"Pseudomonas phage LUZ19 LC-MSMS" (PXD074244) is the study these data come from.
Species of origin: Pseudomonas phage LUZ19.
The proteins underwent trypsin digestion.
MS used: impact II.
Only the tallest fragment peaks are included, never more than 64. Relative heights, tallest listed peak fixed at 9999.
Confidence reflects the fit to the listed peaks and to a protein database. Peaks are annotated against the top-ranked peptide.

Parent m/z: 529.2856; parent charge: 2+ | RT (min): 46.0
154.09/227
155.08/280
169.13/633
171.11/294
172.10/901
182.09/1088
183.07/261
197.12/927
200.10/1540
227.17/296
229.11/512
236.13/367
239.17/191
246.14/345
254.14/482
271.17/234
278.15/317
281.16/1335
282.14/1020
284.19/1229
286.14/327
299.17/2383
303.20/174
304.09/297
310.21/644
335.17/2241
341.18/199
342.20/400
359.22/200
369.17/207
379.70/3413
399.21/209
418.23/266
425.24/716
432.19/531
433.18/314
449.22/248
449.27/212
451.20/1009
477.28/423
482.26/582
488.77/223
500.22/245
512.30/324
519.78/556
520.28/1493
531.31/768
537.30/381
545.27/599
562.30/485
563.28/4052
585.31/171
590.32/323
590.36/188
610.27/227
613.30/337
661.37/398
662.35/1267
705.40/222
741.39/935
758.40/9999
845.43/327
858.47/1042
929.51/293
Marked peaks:
- 563.28: y_5
- 299.17: b_3
- 335.17: y_3
- 200.10: b_2
- 520.28: precursor-H2O++
- 281.16: b_3-H2O
- 662.35: y_6
- 182.09: b_2-H2O
- 858.47: y_8
- 282.14: y_5++
- 172.10: a_2
- 425.24: int(PVLN[Deamidated])
- 310.21: int(PVL)
- 482.26: int(PVLN[Deamidated]G)
- 432.19: y_4-H2O
- 477.28: b_5-H2O
- 613.30: int(PVLN[Deamidated]GM)
- 286.14: int(LN[Deamidated]G)
- 278.15: y_2
- 433.18: y_4-NH3
- 304.09: int(N[Deamidated]GM)
- 929.51: y_9
- 183.07: b_2-NH3
- 271.17: a_3
- 705.40: b_7-H2O
- 590.36: b_6-H2O
Shortlist:
- QAVPVLN[Deamidated]GMK | 60%
- QAVPVLNGMK with an M+1 precursor | 35%
Protein match: Internal virion protein (gp37, A9J7C5)
Residues: 1071-1080
Organism: Pseudomonas phage